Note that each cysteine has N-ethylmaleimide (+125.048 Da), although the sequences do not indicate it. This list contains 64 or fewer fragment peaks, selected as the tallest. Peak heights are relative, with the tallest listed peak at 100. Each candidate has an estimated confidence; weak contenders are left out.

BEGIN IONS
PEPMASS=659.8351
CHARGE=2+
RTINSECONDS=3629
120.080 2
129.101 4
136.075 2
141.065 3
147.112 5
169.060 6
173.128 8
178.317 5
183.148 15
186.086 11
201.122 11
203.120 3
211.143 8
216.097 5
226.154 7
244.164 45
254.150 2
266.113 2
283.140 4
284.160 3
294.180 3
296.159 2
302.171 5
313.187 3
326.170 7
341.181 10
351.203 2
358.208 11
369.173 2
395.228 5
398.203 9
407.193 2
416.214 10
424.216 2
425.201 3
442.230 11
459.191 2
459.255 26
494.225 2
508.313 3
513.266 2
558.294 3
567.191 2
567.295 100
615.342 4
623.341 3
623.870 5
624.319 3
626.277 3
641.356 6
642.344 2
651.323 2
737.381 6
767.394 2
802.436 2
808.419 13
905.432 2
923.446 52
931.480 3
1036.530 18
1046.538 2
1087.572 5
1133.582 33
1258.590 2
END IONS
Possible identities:
1. ANPLDANDLTFK [almost certain]
Intensity explained: 58%
Cleavages seen: 11 of 11
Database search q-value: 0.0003
Order not shown by the fragments: none
Interpreted peaks: y10++ = 567.295 | y8 = 923.446 | y10 = 1133.582 | y9 = 1036.530 | int(PL-CO) = 183.148 | y7 = 808.419 | b2 = 186.086 | int(PL) = 211.143 | int(PLD) = 326.170 | y6 = 737.381 | b2-NH3 = 169.060 | y1 = 147.112 | y3 = 395.228 | y1-H2O = 129.101 | b3 = 283.140 | y11++ = 624.319 | y10-H2O++ = 558.294 | y4 = 508.313 | y5 = 623.341 | y2 = 294.180 | int(PLDAND) = 626.277 | precursor-NH3++ = 651.323 | b5-NH3 = 494.225 | b3-NH3 = 266.113 | y8-H2O = 905.432 | F immonium = 120.080

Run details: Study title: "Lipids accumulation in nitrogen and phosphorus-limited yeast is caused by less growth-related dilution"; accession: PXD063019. Organisms in this study: Yarrowia lipolytica and Rhodotorula toruloides. Recorded for this sample: strain: IFO0880; material: cells; method: label-free data-dependent acquisition, Orbitrap Fusion Lumos. Protein digestion was performed with trypsin. Precursors were fragmented using HCD.